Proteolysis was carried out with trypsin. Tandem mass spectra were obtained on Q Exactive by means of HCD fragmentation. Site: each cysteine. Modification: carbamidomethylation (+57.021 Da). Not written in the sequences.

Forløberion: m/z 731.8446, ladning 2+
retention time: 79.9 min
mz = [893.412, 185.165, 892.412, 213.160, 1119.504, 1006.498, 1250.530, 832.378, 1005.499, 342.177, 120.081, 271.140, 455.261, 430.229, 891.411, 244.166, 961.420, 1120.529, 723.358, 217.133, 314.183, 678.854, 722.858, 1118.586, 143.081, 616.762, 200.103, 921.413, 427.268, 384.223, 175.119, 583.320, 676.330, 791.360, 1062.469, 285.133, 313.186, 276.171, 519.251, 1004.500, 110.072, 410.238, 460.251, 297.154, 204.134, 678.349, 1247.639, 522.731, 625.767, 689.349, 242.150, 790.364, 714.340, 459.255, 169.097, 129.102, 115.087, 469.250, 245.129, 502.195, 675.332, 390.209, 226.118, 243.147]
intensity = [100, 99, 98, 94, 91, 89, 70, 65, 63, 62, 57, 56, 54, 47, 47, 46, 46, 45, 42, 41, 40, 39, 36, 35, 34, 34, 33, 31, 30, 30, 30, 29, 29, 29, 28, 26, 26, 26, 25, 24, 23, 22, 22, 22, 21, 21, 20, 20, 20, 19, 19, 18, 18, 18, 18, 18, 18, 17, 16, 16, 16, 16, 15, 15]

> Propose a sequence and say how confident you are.
- LVMGTETPDEGSAR | 0.99

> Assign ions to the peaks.
175.12: y1; 185.17: a2; 213.16: b2; 390.21: y4; 519.25: y5; 522.73: y10-H2O^2; 616.76: y12-H2O^2; 625.77: y12^2; 832.38: y8; 961.42: y9; 1062.47: y10; 1250.53: y12

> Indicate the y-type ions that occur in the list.
y1, y4, y5, y8, y9, y10 and y12.